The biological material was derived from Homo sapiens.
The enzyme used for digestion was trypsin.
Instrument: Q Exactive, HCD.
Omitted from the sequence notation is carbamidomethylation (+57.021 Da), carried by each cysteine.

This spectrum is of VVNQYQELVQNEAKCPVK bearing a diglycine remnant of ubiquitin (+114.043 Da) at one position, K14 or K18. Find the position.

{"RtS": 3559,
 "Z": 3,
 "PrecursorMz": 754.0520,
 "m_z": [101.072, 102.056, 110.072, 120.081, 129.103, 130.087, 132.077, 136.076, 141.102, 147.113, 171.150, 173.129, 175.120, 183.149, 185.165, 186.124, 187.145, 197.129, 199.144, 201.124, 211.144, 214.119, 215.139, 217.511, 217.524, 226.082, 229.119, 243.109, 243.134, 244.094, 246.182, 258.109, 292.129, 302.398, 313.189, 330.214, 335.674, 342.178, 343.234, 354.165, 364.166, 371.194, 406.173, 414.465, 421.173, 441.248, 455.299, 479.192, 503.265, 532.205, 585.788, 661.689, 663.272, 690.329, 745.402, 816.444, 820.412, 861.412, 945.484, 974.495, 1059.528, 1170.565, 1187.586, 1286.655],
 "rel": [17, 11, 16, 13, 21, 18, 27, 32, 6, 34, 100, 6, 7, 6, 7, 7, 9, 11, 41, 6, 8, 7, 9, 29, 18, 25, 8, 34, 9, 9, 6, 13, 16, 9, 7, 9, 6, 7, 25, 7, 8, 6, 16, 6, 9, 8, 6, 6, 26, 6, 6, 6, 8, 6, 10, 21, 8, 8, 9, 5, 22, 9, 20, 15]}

So it is K14: VVNQYQELVQNEAK(gg)CPVK. The assignment to K14 agrees with y1 at 147.113, y3 at 343.234 and y4 at 503.265, while the assignment to K18 does not.

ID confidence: 99%
Fragment annotation:
- immonium Q, 101.072
- immonium E, 102.056
- y1-H2O, 129.103
- y1-NH3, 130.087
- immonium Y, 136.076
- y1, 147.113
- a2, 171.150
- int. VN-CO, 186.124
- int. PV, 197.129
- b2, 199.144
- int. VN, 214.119
- int. EL-CO, 215.139
- int. NE-H2O, 226.082
- int. NQ, 243.109
- int. EL, 243.134
- int. NE, 244.094
- y2, 246.182
- int. QE, 258.109
- int. QY, 292.129
- b3, 313.189
- int. VNQ, 342.178
- y3, 343.234
- int. QEL, 371.194
- int. NQY, 406.173
- int. YQE, 421.173
- b4, 441.248
- y4, 503.265
- y9-NH3++, 585.788
- y5, 745.402
- y6, 816.444
- y13-NH3++, 820.412
- b7, 861.412
- y7, 945.484
- b8, 974.495
- y8, 1059.528
- y9-NH3, 1170.565
- y9, 1187.586
- y10, 1286.655